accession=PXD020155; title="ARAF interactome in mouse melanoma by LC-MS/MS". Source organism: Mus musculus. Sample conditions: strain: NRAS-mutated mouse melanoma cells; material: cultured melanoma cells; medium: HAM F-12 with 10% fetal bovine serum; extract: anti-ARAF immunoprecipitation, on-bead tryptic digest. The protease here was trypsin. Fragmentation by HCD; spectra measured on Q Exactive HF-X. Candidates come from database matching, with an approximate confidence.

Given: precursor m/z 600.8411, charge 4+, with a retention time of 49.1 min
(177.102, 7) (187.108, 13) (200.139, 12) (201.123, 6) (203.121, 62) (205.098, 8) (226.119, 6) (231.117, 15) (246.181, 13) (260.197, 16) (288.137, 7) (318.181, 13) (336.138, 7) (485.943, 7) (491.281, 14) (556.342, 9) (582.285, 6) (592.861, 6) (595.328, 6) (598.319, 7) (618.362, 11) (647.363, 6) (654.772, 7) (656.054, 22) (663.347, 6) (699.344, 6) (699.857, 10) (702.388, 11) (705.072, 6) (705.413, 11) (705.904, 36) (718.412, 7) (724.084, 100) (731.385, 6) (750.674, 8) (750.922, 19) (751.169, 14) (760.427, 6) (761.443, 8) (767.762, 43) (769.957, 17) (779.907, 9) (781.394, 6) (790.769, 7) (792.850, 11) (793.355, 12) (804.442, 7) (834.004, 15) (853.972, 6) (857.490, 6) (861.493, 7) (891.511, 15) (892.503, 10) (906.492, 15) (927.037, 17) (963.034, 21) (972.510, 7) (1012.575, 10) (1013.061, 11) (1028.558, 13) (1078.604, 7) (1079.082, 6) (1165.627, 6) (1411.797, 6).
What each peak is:
246.181  y(2) +VK
592.861  y(11)^2
705.904  y(13)^2 +PE
769.957  y(14)^2 +K
834.004  y(15)^2 +K
556.342  y(15)^3
891.511  y(16)^2 +D
927.037  y(17)^2 +A
618.362  y(17)^3
656.054  y(18)^3 +L
705.072  y(19)^3 +F
724.084  y(20)^3 +G
767.762  y(21)^3 +M
231.117  b(2) +VM
288.137  b(3) +G
761.443  y(14)-17^2
203.121  a(2)
177.102  int(GF-28)
187.108  int(VS)
205.098  int(GF)
318.181  int(GFL)
336.138  int(MGF)
ID: VMGFLADKKPEQGQRVSGILVK
Conf.: 99%
PTMs: none; Molecular formula: C107H182N30O30S; Calculated mass: 2399.3359 Da; Mass error: -0.2 ppm; Matched intensity: 54%; Cleavages seen: 11 of 21; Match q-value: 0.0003; Protein match: Cleavage and polyadenylation specificity factor subunit 3 (Cpsf3, Q9QXK7); Protein positions: 466-487